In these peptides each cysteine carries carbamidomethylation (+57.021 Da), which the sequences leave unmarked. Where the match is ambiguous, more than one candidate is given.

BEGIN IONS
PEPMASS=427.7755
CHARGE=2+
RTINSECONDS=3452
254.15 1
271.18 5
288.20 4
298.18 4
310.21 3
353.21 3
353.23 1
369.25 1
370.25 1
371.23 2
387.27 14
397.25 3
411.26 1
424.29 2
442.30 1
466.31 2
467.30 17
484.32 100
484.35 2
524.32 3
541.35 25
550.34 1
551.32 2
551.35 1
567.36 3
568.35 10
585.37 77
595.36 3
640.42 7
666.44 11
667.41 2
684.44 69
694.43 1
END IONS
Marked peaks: 271.18 (y2-NH3) | 288.20 (y2) | 298.18 (internal VTP) | 310.21 (internal PVI) | 353.21 (b4-H2O) | 371.23 (b4) | 387.27 (y3) | 466.31 (y4-H2O) | 467.30 (y4-NH3) | 484.32 (y4) | 568.35 (y5-NH3) | 585.37 (y5) | 666.44 (y6-H2O) | 667.41 (y6-NH3) | 684.44 (y6)
Best hit: GLVTPVIR
How sure: firm
Also possible: none found
Mass error: -2.4 ppm; Intensity explained: 84%; Bond coverage: 5 of 7; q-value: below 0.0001; Protein: Probable dihydrolipoyllysine-residue succinyltransferase component of 2-oxoglutarate dehydrogenase complex, mitochondrial (kgd2, O94681); Protein positions: 326-333; Residues the ladder does not order: G1-L2, I7-R8

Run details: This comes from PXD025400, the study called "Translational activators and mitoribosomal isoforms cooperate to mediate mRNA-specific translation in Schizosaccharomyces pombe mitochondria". The sample derives from Schizosaccharomyces pombe 927. Recorded for this sample: material: mitochondria; extract: anti-cMyc immunoprecipitate. Enzyme used for proteolysis: trypsin. The data come from timsTOF Pro.